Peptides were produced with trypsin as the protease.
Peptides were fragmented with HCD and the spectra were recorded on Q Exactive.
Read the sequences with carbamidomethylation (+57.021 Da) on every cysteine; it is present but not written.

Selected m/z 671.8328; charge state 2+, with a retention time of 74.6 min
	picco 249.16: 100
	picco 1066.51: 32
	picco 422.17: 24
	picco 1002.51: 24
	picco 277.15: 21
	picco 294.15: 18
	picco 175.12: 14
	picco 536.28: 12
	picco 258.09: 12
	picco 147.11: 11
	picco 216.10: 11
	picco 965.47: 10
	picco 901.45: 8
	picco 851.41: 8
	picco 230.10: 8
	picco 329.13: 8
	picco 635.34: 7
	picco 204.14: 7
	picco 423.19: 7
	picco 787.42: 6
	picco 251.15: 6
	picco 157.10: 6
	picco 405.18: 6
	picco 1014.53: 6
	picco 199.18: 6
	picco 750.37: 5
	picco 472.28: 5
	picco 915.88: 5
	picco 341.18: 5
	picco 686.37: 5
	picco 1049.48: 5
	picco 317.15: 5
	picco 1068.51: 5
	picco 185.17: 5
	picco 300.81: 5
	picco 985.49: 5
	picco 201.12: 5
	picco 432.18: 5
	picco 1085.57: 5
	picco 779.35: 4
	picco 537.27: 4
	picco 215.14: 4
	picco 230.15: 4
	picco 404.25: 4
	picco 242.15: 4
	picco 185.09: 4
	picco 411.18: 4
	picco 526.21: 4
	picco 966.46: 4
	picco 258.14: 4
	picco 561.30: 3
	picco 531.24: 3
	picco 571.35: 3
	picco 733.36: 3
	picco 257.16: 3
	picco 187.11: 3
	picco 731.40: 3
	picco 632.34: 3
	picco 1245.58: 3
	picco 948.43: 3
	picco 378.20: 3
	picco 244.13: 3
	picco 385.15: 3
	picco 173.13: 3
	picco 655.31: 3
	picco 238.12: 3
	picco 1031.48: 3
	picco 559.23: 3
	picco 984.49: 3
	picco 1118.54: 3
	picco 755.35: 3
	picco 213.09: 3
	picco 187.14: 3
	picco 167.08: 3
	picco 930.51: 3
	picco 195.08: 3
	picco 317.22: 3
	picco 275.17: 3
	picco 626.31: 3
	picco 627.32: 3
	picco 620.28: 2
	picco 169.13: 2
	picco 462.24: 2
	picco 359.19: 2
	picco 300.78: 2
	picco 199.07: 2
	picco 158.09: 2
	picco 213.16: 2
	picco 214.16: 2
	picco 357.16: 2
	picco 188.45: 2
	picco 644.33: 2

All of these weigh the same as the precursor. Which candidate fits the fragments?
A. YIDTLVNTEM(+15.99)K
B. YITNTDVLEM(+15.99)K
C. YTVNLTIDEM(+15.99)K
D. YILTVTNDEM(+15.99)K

It is B, YITNTDVLEM(+15.99)K. Matches (b and y ions) = 5 for A, 11 for B, 3 for C and 5 for D.

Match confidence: 0.99
Interpreted peaks: 147.11 y1+, 185.17 internal VL-CO, 187.14 internal IT-CO, 213.16 internal VL, 215.14 internal IT, 216.10 internal TN, 230.15 y2-CH4SO+, 249.16 a2+, 277.15 b2+, 294.15 y2+, 317.15 internal TNT, 359.19 y3-CH4SO+, 378.20 b3+, 405.18 y3-H2O+, 423.19 y3+, 472.28 y4-CH4SO+, 536.28 y4+, 571.35 y5-CH4SO+, 635.34 y5+, 686.37 y6-CH4SO+, 750.37 y6+, 787.42 y7-CH4SO+, 851.41 y7+, 948.43 y8-NH3+, 965.47 y8+, 1002.51 y9-CH4SO+, 1049.48 y9-NH3+, 1066.51 y9+